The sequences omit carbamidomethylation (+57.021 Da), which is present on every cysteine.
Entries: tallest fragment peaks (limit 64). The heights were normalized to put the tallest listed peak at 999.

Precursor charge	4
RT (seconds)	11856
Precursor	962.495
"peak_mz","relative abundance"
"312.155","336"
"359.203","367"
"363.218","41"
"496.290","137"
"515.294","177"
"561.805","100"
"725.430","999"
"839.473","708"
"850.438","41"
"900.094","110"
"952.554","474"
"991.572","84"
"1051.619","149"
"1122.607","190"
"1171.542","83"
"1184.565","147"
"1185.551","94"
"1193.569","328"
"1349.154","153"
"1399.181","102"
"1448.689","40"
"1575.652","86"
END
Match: HGNKGVVSVIMPVEDMPHDANGTPVDVVLNPLGVPSR
Confidence: 90%
PTMs: none
Theoretical neutral mass: 3845.9557 Da
Bond coverage: 10 of 36
Measured neutral mass: 3845.951 Da
Residues the ladder does not order: H1-I10, P12-T23, P24-D26, P31-L32, G33-V34, P35-R37
Fragment ions: [(312.155, "int(PVD)"), (359.203, "y3"), (363.218, "y7++"), (496.290, "b10++"), (515.294, "y5"), (561.805, "b11++"), (725.430, "y7"), (839.473, "y8"), (952.554, "y9"), (991.572, "b10"), (1051.619, "y10"), (1122.607, "b11"), (1184.565, "b23-H2O++"), (1193.569, "b23++"), (1349.154, "b26++")]

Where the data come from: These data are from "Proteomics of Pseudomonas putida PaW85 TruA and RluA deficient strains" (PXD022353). Organism of origin: Pseudomonas putida KT2440. Recorded for this sample: strain: PaW85 (KT2440 isogenic); material: whole cells; genotype: truA deletion; medium: M9 glucose + casamino acids; time: mid-log phase. Digestion protease: trypsin. Acquired on LTQ Orbitrap XL.